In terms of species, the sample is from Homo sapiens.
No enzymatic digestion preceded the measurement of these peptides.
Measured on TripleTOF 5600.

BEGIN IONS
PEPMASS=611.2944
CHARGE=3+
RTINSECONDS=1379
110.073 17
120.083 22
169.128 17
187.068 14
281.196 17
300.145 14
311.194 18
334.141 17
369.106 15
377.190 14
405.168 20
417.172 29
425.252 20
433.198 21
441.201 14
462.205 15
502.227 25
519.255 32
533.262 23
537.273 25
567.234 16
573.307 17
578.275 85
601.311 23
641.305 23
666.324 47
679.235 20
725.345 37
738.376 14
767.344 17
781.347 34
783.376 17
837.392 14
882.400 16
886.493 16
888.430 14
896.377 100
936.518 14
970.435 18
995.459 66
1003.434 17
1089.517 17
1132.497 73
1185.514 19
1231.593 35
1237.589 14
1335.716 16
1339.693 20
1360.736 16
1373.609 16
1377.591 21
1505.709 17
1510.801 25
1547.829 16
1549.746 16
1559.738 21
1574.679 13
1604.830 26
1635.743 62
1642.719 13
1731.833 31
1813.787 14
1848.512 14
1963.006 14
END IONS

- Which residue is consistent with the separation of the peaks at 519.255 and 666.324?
  The difference is 147.069, which corresponds to phenylalanine (F), residue mass 147.068.

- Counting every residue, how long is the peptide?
  Number of residues: 17.

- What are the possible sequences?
  1. VPADAFVHVDDFGSARE | 99%

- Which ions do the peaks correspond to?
  896.377 = y8, 578.275 = y16^3+, 1132.497 = y10, 995.459 = y9, 1635.743 = y15, 666.324 = y6, 725.345 = y13^2+, 1231.593 = y11, 781.347 = y7, 519.255 = y5, 502.227 = y5-17, 601.311 = b6, 120.083 = imm F, 334.141 = int. DAF, 110.073 = imm H, 573.307 = a6, 169.128 = a2, 936.518 = b9, 837.392 = b8